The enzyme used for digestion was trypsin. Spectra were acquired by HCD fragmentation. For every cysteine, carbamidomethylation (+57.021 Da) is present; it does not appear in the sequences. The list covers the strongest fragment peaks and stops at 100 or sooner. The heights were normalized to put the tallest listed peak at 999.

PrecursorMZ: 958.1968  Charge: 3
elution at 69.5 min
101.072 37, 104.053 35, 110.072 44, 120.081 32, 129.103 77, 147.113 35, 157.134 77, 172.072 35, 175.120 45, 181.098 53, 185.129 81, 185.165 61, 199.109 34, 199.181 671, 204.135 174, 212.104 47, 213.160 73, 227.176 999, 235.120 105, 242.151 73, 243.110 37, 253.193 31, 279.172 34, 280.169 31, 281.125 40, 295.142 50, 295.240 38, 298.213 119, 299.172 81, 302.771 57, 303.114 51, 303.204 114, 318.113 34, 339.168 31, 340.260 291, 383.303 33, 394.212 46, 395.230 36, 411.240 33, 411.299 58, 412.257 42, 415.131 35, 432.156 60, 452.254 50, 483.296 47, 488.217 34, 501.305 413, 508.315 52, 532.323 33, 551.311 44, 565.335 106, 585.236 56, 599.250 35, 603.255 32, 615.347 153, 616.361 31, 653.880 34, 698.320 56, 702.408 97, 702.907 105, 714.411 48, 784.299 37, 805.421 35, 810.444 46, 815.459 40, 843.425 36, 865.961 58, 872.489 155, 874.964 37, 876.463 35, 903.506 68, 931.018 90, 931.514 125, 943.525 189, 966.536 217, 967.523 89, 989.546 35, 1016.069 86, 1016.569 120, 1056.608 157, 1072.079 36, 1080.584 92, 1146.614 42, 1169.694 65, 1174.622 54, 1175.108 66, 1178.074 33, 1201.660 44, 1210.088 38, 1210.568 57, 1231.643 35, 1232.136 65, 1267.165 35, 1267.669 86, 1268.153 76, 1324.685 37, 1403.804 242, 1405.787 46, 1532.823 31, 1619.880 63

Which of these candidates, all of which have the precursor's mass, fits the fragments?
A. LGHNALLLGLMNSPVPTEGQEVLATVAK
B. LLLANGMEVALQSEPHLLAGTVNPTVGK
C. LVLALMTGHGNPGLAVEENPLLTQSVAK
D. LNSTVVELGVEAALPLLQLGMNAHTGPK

B, LLLANGMEVALQSEPHLLAGTVNPTVGK.

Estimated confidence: 99%
Ions assigned: Imm-Q 101.072 | Imm-M 104.053 | Imm-H 110.072 | y1-H2O 129.103 | y1 147.113 | int. LA-CO 157.134 | int. NG 172.072 | int. PT-H2O 181.098 | int. LA 185.129 | int. PT 199.109 | a2 199.181 | y2 204.135 | int. NP 212.104 | b2 227.176 | int. PH 235.120 | y5-H2O 2+ 242.151 | int. ANG 243.110 | int. LLA 298.213 | y6-H2O 2+ 299.172 | int. NGM 303.114 | y3 303.204 | int. GME 318.113 | b3 340.260 | a4 383.303 | b4 411.299 | int. LLAN 412.257 | int. NGME 432.156 | y5-H2O 483.296 | y5 501.305 | b5-NH3 508.315 | int. PHLLA 532.323 | b6-NH3 565.335 | y6 615.347 | y13 2+ 653.880 | y14 2+ 702.408 | y14 2+ isotope 702.907 | y7 714.411 | y16 2+ 810.444 | y8 815.459 | y17-NH3 2+ 865.961 | y9 872.489 | y18 2+ 931.018 | y18 2+ isotope 931.514 | y10 943.525 | y19 2+ 966.536 | y20 2+ 1016.069 | y20 2+ isotope 1016.569 | y11 1056.608 | y21-NH3 2+ 1072.079 | y21 2+ 1080.584 | y12 1169.694 | y23 2+ 1174.622 | y24 2+ 1231.643 | y24 2+ isotope 1232.136 | y25 2+ 1267.165 | y25 2+ isotope 1267.669 | y14 1403.804 | y16 1619.880